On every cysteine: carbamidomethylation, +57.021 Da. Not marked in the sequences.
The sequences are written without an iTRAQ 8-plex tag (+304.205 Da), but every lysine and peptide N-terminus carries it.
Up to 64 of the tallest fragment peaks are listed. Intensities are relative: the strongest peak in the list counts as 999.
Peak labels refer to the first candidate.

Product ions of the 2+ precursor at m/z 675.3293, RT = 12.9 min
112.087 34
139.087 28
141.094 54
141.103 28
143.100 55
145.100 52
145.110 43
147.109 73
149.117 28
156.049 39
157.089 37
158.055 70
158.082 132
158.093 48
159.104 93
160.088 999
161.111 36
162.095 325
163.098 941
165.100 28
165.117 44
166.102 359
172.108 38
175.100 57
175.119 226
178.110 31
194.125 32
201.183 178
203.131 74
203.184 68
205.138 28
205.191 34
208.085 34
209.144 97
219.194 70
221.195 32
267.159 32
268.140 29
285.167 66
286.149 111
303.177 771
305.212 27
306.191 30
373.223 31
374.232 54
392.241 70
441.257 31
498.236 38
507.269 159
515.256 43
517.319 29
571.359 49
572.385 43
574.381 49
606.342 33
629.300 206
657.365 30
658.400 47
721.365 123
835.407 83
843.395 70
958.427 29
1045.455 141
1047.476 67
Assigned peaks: 112.087 [immonium R-NH3]; 158.093 [y(1)-NH3]; 175.119 [y(1)]; 285.167 [y(2)-H2O]; 286.149 [y(2)-NH3]; 303.177 [y(2)]; 305.212 [intact tag]; 392.241 [b(1)]; 498.236 [y(4)-NH3]; 507.269 [b(2)]; 515.256 [y(4)]; 606.342 [b(3)]; 629.300 [y(5)]; 721.365 [b(4)]; 835.407 [b(5)]; 843.395 [y(7)]; 958.427 [y(8)]; 1047.476 [b(7)]
Shortlist:
1. SDVDNPDQR, probability 99%
Calculated mass: 1348.6526 Da
Error: -6.3 ppm
Matched intensity: 31%
Cleavages seen: 7 of 8
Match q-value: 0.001
Source protein: McyH protein (mcyH, B0JPW2)
Protein positions: 143-151
Protein's organism: Microcystis aeruginosa
Measured neutral mass: 1348.644 Da
Residues whose order the peaks leave open: P6-D7

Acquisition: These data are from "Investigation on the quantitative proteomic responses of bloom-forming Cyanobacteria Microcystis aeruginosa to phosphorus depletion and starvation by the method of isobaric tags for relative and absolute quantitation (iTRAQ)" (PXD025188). The specimen is from Microcystis aeruginosa. Experimental condition: strain: FACHB-905; material: cells; medium: BG-11 with varied phosphorus; time: 7 days; mixed conditions: phosphorus 5.4 mg/L (2 replicates), 0.054 mg/L (3 replicates), 0 mg/L (3 replicates); fraction: SCX fraction 6. Digestion of the proteins employed trypsin. Fragmentation by HCD; spectra measured on Q Exactive HF.